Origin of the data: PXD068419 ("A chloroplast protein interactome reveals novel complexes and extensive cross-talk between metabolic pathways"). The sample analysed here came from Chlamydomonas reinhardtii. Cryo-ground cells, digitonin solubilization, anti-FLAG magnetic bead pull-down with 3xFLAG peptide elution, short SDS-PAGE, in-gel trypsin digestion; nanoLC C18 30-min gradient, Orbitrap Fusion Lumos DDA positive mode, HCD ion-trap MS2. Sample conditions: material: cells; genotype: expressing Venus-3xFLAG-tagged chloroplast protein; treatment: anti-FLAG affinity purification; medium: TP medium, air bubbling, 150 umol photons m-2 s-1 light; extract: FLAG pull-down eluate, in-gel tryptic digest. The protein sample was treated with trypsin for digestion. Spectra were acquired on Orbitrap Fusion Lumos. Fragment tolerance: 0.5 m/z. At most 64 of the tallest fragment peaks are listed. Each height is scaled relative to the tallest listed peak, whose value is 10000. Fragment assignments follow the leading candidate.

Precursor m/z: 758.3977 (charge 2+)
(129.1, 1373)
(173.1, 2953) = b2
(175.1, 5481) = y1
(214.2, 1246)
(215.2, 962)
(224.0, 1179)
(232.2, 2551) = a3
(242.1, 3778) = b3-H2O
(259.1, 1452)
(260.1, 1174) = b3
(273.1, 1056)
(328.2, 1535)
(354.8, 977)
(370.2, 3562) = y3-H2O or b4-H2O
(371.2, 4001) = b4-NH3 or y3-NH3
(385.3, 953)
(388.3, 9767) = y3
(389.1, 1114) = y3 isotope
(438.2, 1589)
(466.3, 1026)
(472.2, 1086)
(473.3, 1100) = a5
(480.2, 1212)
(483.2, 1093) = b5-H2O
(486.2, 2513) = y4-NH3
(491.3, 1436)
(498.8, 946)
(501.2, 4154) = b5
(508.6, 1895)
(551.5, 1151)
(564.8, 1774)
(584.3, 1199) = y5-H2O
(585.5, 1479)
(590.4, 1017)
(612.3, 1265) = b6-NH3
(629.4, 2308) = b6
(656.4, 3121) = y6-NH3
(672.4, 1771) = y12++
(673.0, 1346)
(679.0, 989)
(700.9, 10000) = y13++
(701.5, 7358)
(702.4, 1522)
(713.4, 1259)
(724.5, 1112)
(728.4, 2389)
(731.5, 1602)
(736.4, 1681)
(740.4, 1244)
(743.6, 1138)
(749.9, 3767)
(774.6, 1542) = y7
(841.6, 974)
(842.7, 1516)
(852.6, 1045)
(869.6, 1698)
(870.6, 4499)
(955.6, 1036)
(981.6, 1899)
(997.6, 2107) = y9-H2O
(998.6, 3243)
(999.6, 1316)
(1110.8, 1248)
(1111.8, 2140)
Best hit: DGSQLQLTAVDGRR
Match probability: 0.98
Elemental formula: C61H106N22O23
Error: +0.5 ppm
Explained intensity: 48%
Bonds covered: 8 of 13
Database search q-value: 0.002
Protein match: AAA+ ATPase domain-containing protein (CHLRE_12g485800v5, A8IL08)
Location: 153-166
Taxon: Chlamydomonas reinhardtii
Measured neutral mass: 1514.781 Da
Residues whose order the peaks leave open: Q4-L5, T8-D11, G12-R13